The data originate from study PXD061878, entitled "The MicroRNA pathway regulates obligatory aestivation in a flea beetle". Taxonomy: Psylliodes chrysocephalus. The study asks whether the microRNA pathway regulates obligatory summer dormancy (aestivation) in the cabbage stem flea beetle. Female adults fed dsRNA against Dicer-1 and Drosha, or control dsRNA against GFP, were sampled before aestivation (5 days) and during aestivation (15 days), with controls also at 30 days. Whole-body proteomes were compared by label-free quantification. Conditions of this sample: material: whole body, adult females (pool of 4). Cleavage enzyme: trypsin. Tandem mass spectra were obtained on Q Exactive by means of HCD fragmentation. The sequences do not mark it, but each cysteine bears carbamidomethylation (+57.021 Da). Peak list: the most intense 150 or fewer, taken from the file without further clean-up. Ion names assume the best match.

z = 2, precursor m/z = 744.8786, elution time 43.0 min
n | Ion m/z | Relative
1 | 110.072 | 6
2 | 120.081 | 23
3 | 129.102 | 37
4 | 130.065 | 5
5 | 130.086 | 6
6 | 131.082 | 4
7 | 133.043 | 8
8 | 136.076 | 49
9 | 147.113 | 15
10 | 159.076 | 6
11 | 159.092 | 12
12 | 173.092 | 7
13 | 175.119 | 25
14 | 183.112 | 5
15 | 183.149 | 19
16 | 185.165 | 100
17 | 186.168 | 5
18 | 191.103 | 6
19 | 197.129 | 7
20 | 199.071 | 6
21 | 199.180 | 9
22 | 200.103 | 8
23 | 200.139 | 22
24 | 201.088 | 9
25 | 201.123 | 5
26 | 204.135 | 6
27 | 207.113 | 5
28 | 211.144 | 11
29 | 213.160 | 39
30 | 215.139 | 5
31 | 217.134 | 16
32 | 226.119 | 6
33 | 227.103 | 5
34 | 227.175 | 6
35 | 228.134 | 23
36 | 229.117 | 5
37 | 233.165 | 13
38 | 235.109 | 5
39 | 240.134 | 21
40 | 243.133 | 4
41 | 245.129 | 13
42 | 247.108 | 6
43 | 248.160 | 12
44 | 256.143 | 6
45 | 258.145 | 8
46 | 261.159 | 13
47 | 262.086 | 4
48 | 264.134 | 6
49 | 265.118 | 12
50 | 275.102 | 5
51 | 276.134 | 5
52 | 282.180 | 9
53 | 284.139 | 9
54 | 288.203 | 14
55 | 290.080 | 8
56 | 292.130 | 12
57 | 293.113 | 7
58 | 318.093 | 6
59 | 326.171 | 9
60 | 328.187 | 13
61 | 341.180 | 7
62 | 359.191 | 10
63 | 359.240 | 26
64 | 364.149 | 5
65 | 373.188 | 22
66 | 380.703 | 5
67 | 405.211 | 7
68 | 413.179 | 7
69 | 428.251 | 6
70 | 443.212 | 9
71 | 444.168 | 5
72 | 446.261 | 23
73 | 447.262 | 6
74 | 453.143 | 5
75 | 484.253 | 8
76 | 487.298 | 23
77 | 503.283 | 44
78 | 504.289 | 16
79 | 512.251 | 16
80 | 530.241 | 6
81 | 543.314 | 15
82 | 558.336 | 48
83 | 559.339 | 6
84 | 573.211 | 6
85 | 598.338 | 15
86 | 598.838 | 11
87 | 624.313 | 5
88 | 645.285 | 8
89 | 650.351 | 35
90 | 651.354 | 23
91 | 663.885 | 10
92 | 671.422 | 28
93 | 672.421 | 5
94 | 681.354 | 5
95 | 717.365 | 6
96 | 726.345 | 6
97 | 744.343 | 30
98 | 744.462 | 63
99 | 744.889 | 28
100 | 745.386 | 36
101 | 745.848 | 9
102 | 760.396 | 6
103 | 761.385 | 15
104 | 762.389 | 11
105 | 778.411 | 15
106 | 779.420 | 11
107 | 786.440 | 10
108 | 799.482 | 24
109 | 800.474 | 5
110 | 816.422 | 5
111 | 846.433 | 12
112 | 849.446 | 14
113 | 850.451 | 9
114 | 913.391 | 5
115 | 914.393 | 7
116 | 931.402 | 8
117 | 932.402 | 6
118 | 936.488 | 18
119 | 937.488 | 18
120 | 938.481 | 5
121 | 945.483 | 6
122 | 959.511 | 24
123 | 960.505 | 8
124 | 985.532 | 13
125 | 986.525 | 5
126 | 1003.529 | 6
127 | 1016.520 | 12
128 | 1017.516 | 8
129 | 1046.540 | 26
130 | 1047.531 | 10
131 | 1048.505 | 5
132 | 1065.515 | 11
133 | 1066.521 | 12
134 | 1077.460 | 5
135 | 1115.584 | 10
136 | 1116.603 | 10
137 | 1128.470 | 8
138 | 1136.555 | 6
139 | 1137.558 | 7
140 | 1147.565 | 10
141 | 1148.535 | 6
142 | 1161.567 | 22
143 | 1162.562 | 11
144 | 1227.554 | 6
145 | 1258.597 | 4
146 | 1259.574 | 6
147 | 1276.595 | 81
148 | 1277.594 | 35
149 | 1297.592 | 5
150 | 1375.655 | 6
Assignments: 175.119 = y1 +R | 288.203 = y2 +L | 359.240 = y3 +A | 487.298 = y4 +Q | 558.336 = y5 +A | 671.422 = y6 +L | 799.482 = y7 +Q | 959.511 = y8 +C | 1046.540 = y9 +S | 1161.567 = y10 +D | 1276.595 = y11 +D | 1375.655 = y12 +V | 213.160 = b2 +LV | 328.187 = b3 +D | 443.212 = b4 +D | 530.241 = b5 +S | 1259.574 = y11-17 | 914.393 = b8-17 | 185.165 = a2 | 318.093 = internal-DDS | 133.043 = imm(C(cam)) | 186.168 = a2 13C | 559.339 = y5 13C | 672.421 = y6 13C | 1162.562 = y10 13C | 1277.594 = y11 13C
Rank 1: LVDDSCQLAQALR
Estimated confidence: 99%
Modifications: only the fixed ones | Molecular formula: C61H105N19O22S | Theoretical neutral mass: 1487.7402 Da | Backbone bonds with an ion: 12 of 12 | Order not fixed by the main ion series: none
Further peaks fit a co-eluting peptide: EKTPWCEYAESAQFGPTTK (3+), giving 147.113 = y1 | 248.160 = y2 | 258.145 = b2 | 359.191 = b3 | 446.261 = y4 | 503.283 = y5 | 650.351 = y6 | 778.411 = y7 | 849.446 = y8 | 931.402 = b7 | 1065.515 = y10 | 1136.555 = y11